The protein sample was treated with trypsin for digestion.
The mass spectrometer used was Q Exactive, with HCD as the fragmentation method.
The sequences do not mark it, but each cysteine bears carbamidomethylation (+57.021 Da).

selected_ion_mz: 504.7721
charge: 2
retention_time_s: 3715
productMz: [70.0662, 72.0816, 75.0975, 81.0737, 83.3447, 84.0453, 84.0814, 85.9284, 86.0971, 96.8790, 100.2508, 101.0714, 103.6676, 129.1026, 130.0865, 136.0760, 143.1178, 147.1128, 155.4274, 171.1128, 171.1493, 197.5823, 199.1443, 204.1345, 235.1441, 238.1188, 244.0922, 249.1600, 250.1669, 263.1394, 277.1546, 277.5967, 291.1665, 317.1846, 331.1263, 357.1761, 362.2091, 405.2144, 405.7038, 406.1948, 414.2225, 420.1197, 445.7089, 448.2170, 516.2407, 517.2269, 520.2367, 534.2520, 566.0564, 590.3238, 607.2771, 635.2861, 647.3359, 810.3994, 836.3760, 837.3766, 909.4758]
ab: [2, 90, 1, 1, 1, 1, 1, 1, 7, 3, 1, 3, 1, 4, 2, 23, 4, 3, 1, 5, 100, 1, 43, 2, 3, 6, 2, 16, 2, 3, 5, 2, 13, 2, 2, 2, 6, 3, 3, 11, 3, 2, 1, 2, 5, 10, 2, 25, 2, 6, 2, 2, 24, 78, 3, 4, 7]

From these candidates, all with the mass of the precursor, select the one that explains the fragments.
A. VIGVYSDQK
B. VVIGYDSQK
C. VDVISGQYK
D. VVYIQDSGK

Answer: D
b and y ions matched to peaks: 2 for A, 7 for B, 2 for C and 11 for D.

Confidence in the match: confident, 99%
Peak annotations: y1 = 147.11 | y2 = 204.13 | y3 = 291.17 | y4 = 406.19 | y5 = 534.25 | y6 = 647.34 | y7 = 810.40 | y7^2 = 405.70 | y8 = 909.48 | b2 = 199.14 | b3 = 362.21 | y1-H2O = 129.10 | y1-NH3 = 130.09 | y5-H2O = 516.24 | y5-NH3 = 517.23 | a2 = 171.15 | internal VY-CO = 235.14 | internal QD = 244.09 | internal YI-CO = 249.16 | internal VY = 263.14 | internal YI = 277.15 | internal QDS = 331.13 | internal IQD = 357.18 | internal YIQ = 405.21 | internal YIQD = 520.24 | immonium V = 72.08 | immonium Q-NH3 = 84.05 | immonium K-NH3 = 84.08 | immonium L/I = 86.10 | immonium Q = 101.07 | immonium Y = 136.08